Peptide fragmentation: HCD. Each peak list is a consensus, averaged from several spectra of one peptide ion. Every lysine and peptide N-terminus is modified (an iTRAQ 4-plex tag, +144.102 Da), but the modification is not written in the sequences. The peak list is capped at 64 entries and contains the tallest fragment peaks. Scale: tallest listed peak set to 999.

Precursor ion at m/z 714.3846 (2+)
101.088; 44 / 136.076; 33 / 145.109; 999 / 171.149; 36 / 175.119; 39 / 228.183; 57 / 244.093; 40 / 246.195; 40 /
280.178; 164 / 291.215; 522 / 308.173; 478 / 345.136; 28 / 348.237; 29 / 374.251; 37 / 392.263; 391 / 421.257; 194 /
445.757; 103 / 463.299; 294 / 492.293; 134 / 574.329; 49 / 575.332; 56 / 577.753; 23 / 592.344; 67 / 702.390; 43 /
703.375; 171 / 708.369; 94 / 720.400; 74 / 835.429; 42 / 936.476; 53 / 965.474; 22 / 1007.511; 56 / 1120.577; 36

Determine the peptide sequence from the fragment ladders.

The precursor appears at m/z 714.3846 with charge 2+; its neutral mass is 1426.755 Da.

y series, reading in from the C-terminus, initial value water plus a proton (19.018):
y1 291.215: +272.197 = K(+144.10)
y2 392.263: +101.048 = T
y3 463.299: +71.036 = A
y4 592.344: +129.045 = E
y5 720.400: +128.056 = Q
y6 835.429: +115.029 = D
y7 936.476: +101.047 = T
y8 1007.511: +71.035 = A
The last y ion falls 420.25 short of MH+, which corresponds to a gap that may be L/I + Y, after taking off the terminal +144.10 (this step gives no order)

b series from the N-terminal end, starting value H+ (1.007):
b1 308.173: +307.166 = Y with the terminal +144.10
b2 421.257: +113.084 = L/I
b3 492.293: +71.036 = A
b5 708.369: +216.076 = a gap that may be C + L/I, or D + T, or E + S (this step gives no order)
b7 965.474: +257.105 = a gap that may be A + W, or E + Q (this step gives no order)
(MH+ - H2O) less the final b ion: 444.28 = an unread stretch

Matched to YLATDQEATK, 1426.755 Da calc. The mass differences alone cannot distinguish L from I.

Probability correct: 99%
Annotation: 291.22 y1 +K, 392.26 y2 +T, 463.30 y3 +A, 592.34 y4 +E, 720.40 y5 +Q, 835.43 y6 +D, 936.48 y7 +T, 1007.51 y8 +A, 308.17 b1 +Y, 421.26 b2 +L, 492.29 b3 +A, 708.37 b5 +TD, 965.47 b7 +QE, 374.25 y2-H2O, 574.33 y4-H2O, 702.39 y5-H2O, 703.38 y5-NH3, 575.33 b4-H2O, 280.18 a1, 244.09 int(DQ), 345.14 int(TDQ), 136.08 Y immonium, 145.11 intact tag